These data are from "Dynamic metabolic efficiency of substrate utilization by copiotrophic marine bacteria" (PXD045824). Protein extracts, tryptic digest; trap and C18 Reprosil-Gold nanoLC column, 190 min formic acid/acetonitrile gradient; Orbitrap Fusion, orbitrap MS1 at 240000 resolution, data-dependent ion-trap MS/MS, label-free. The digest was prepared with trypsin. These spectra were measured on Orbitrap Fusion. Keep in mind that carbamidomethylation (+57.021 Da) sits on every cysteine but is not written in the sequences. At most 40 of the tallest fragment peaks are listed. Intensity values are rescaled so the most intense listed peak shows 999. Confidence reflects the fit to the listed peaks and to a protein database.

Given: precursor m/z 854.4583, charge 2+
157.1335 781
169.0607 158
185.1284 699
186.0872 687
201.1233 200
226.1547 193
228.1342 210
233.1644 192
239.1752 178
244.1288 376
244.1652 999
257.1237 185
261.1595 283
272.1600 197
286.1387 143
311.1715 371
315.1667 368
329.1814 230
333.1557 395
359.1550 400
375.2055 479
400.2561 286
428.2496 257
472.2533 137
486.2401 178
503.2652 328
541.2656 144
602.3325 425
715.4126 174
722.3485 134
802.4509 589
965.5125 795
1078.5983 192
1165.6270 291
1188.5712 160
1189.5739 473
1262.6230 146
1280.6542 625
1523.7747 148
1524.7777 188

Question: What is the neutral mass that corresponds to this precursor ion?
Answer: 1706.902 Da, calculated as (m/z − 1.00728) × 2.

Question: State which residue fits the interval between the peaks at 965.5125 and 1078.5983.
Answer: A difference of 113.0858 is observed; it matches leucine or isoleucine (L/I), residue mass 113.0841.

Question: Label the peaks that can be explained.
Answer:
mz,ion
244.17,y2
375.21,y3
503.27,y4
602.33,y5
715.41,y6
802.45,y7
965.51,y8
1078.60,y9
1165.63,y10
1280.65,y11
1523.77,y14
185.13,b2
272.16,b3
329.18,b4
428.25,b5
226.15,y2-18
486.24,y4-17
311.17,b4-18
157.13,a2
400.26,a5
201.12,internal-LS
228.13,internal-VQ
244.13,internal-SGV
359.16,internal-SGVD
1524.78,y14 isotope

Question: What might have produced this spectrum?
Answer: ALSGVDSLYSIVQMPK
P(correct): 90%
Next best: -